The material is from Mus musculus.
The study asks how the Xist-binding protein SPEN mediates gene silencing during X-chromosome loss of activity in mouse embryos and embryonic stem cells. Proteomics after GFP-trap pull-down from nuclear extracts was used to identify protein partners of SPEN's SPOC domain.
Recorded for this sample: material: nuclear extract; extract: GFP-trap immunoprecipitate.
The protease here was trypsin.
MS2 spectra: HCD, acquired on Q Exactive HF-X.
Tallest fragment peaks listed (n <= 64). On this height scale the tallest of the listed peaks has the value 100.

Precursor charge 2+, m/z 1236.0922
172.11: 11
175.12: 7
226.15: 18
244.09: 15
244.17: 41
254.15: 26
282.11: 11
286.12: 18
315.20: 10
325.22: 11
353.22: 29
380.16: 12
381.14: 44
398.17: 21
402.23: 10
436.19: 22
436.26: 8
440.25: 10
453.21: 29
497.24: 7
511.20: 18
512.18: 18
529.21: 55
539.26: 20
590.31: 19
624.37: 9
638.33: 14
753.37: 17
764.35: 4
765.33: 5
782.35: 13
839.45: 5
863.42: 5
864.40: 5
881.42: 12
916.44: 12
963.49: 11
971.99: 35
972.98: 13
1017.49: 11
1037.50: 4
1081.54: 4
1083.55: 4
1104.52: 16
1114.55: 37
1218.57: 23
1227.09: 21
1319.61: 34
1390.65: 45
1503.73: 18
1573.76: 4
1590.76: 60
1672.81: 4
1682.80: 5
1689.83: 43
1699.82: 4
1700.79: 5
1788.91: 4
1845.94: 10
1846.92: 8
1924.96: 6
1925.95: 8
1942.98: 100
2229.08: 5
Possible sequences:
* QDPGMPGVVSLATNSTYYSTSAPK (prob. 99%)
Molecular formula: C107H167N27O38S
Calculated mass: 2470.1686 Da
Precursor mass error: +0.5 ppm
Matched intensity: 84%
Bonds covered: 19 of 23
Neutral mass: 2470.170 Da
Explained peaks: {"226.15": "y2-H2O", "244.09": "b2", "244.17": "y2", "254.15": "int. PGV", "286.12": "int. PGM", "315.20": "y3", "353.22": "int. PGVV", "380.16": "b4-H2O", "381.14": "b4-NH3", "398.17": "b4", "402.23": "y4", "440.25": "int. PGVVS", "511.20": "b5-H2O", "512.18": "b5-NH3", "529.21": "b5", "539.26": "int. PGMPGV", "590.31": "y6", "753.37": "y7", "765.33": "b8-NH3", "782.35": "b8", "863.42": "b9-H2O", "881.42": "b9", "916.44": "y8", "963.49": "y19-NH3 2+", "971.99": "y19 2+", "1017.49": "y9", "1037.50": "y20 2+", "1081.54": "b11", "1104.52": "y10", "1114.55": "y22 2+", "1218.57": "y11", "1227.09": "precursor-H2O 2+", "1319.61": "y12", "1390.65": "y13", "1503.73": "y14", "1573.76": "y15-NH3", "1590.76": "y15", "1672.81": "y16-NH3", "1689.83": "y16", "1700.79": "b17-H2O", "1788.91": "y17", "1845.94": "y18", "1924.96": "y19-H2O", "1925.95": "y19-NH3", "1942.98": "y19"}